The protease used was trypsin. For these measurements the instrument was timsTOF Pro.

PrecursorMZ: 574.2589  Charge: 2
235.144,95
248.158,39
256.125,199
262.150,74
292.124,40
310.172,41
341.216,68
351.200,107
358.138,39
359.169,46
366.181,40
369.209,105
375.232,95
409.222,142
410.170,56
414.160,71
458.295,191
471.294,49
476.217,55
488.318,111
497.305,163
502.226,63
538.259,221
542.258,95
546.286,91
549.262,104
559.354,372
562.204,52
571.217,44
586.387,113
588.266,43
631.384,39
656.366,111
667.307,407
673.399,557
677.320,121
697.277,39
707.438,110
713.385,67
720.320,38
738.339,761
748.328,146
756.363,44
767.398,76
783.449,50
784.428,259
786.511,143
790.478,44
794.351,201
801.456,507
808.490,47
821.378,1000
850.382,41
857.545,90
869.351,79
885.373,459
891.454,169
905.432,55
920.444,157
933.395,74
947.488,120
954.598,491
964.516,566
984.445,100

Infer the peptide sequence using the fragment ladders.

The 2+ precursor at m/z 574.2589 corresponds to a neutral mass of 1146.503 Da.

y ladder (C-terminus first), start = water + proton (19.018):
y2 262.150: +243.132 = a gap, perhaps D + K, or R + S
y3 409.222: +147.072 = F
y4 538.259: +129.037 = E
y5 667.307: +129.048 = E
y6 738.339: +71.032 = A
y7 885.373: +147.034 = M(+15.99)
y8 984.445: +99.072 = V
Step from the last y ion to MH+: 163.07 = Y

From these steps alone: YVM(+15.99)AEEF[243.132].

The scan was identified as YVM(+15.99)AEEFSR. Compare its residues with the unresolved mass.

The gap of 243.132 is SR, calculated 243.133.
Its calculated mass is 1146.502 Da, and the precursor gives 1146.503.

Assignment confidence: secure
Peak assignments: [(235.144, "a2+"), (262.150, "y2+"), (409.222, "y3+"), (410.170, "b3+"), (538.259, "y4+"), (542.258, "prec-CH4SO++"), (667.307, "y5+"), (720.320, "y6-H2O+"), (738.339, "y6+"), (821.378, "y7-CH4SO+"), (885.373, "y7+"), (920.444, "y8-CH4SO+"), (984.445, "y8+")]